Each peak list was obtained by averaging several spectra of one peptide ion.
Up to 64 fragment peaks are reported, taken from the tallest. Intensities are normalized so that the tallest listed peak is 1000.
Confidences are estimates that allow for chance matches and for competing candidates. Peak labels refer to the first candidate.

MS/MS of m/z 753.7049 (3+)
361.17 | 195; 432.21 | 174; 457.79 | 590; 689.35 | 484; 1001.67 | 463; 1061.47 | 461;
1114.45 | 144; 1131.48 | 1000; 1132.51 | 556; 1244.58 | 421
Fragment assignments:
mz,ion
361.17,y(3)
432.21,y(4)
457.79,b(8)^2
689.35,y(6)
1001.67,y(18)^2
1114.45,y(10)-17
1131.48,y(10)
1132.51,y(10)+i
1244.58,y(11)
Interpretation: KELDGAYHTIANQEEQASVR
Probability: 0.90
Lower-ranked matches: none
Modified residues: none | Explained intensity: 90% | Bonds covered: 7 of 19 | Order not shown by the fragments: K1-E2, L3-H8, A11-E14, E15-Q16, S18-R20

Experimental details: Organism(s): Zea mays. Tandem mass spectra were obtained by HCD. Fragment masses are of low resolution, good to about 0.5 m/z.